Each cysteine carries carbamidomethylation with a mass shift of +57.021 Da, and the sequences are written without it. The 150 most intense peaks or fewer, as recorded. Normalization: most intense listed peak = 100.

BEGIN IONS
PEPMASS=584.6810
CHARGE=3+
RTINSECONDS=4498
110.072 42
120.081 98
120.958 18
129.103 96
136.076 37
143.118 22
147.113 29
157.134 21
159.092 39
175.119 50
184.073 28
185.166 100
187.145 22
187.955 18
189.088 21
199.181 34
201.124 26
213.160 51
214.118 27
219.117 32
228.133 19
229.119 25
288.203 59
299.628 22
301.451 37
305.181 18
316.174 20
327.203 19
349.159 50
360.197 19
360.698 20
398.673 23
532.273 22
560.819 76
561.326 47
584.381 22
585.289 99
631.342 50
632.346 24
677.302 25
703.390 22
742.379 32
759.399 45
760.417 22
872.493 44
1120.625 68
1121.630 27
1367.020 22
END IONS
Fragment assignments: 185.166 = a2, 288.203 = y2, 213.160 = b2, 175.119 = y1, 631.342 = y5, 759.399 = y6, 742.379 = y6-NH3, 632.346 = y5 13C, 532.273 = y4, 316.174 = y5++, 327.203 = internal LVN
Rank 1: VLVNLVEILQVEDLR
Confidence: confident
Share of listed intensity explained: 26%
Protein: Phospholipase B1, membrane-associated isoform X1 (plb1, A0AC58HRP9)
Position in protein: 849-863
Protein's organism: Danio rerio
Residues the ladder does not order: V1-L2, V3-L9, E12-D13

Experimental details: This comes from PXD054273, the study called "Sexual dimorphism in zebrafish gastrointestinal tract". Sample species: Danio rerio. Experimental condition: material: gastrointestinal tract. The sample was digested using trypsin. Instrument and fragmentation method: Q Exactive HF, HCD.